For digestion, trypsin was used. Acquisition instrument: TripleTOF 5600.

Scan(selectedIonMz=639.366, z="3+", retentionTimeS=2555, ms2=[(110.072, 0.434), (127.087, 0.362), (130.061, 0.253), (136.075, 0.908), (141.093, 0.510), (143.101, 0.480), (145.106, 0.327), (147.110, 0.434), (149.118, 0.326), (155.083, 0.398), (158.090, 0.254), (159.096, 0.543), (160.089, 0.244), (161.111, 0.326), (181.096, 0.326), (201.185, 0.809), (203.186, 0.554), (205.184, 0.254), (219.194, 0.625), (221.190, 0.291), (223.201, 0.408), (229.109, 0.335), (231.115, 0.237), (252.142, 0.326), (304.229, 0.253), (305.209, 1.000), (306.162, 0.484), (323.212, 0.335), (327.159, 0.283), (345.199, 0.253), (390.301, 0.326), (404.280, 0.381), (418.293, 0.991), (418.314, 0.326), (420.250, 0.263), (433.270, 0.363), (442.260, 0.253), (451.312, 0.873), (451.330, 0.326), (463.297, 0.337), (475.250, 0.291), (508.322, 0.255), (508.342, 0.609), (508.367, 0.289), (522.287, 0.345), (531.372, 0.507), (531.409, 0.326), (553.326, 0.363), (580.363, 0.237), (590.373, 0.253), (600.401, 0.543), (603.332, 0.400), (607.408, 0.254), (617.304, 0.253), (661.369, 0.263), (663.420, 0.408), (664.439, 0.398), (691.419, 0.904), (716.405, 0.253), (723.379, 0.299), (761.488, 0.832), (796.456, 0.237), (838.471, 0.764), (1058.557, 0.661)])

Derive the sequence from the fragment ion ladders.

Precursor m/z = 639.366, charge = 3+, neutral mass = 1915.076 Da.

y ions in order from the C-terminus, measured from water plus a proton (19.018):
y1 451.312: +432.294 = K(+304.21)
y2 508.342: +57.030 = G
y3 607.408: +99.066 = V
y4 664.439: +57.031 = G
y5 761.488: +97.049 = P
MH+ - last y ion: 1154.60 = unidentified residues

b ions read from the N-terminal end; the starting point is a proton (1.007):
b1 418.293: +417.286 = L/I with the terminal +304.21
b2 531.372: +113.079 = L/I
b3 691.419: +160.047 = C(+57.02)
b4 838.471: +147.052 = F
b6 1058.557: +220.086 = possibly G + Y (order not shown)

Across the two ladders, b 1058.557 to the complement of y 761.488: 97.05 = P

Sequence with mass gaps: [iTRAQ8plex]-LLC[Carbamidomethyl]F<gap 220.086>PPGVGK[iTRAQ8plex]. L is written for L/I.

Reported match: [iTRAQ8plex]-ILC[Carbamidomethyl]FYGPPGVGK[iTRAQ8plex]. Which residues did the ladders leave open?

220.086: YG, 220.085 by calculation
Peptide mass: 1915.085 Da (calculated).

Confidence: very strong
Annotation:
| m/z | ion |
|---|---|
| 136.075 | immonium Y |
| 305.209 | whole tag |
| 390.301 | a1 |
| 418.293 | b1 |
| 451.312 | y1 |
| 508.342 | y2 |
| 531.372 | b2 |
| 590.373 | y3-NH3 |
| 607.408 | y3 |
| 663.420 | a3 |
| 664.439 | y4 |
| 691.419 | b3 |
| 761.488 | y5 |
| 838.471 | b4 |
| 1058.557 | b6 |